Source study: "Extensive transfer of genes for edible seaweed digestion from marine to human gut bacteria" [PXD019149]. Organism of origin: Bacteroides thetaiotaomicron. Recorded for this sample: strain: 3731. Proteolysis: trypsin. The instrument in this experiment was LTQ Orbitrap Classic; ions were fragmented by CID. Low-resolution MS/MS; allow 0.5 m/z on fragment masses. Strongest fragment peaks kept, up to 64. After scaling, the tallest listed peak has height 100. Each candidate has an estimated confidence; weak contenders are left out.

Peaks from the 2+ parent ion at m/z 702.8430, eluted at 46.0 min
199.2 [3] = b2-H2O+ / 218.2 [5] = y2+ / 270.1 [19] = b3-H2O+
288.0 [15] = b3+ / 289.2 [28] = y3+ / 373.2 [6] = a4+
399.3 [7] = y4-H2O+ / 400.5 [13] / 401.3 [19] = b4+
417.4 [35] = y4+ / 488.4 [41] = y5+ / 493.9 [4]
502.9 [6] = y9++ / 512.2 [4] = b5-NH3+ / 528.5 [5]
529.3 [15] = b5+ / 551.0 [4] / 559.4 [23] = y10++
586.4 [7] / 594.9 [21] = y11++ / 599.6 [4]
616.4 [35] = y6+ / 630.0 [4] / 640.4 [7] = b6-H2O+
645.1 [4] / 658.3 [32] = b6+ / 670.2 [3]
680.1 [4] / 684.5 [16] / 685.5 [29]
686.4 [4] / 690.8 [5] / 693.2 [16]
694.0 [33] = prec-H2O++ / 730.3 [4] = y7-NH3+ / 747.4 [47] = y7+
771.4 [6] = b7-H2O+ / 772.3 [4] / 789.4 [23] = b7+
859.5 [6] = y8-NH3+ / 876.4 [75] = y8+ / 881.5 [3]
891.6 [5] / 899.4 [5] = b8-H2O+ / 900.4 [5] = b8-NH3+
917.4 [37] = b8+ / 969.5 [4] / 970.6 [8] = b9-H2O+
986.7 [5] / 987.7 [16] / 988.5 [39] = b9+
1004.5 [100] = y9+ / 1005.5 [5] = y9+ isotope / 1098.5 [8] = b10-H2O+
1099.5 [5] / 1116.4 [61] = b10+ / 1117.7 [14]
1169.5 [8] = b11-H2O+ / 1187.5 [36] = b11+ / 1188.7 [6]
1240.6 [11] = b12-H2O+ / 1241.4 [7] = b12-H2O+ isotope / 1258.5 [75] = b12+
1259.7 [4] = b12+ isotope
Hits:
1. DTALQEMQAQAAK (high, 99%)
Molecular formula: C57H97N17O22S
Calculated mass: 1403.6715 Da
Cleavages seen: 11 of 12
Protein match: UPF0145 protein BT_3410 (BT_3410, Q8A295)
Residues: 59-71
Neutral mass: 1403.671 Da
Residues whose order the peaks leave open: D1-T2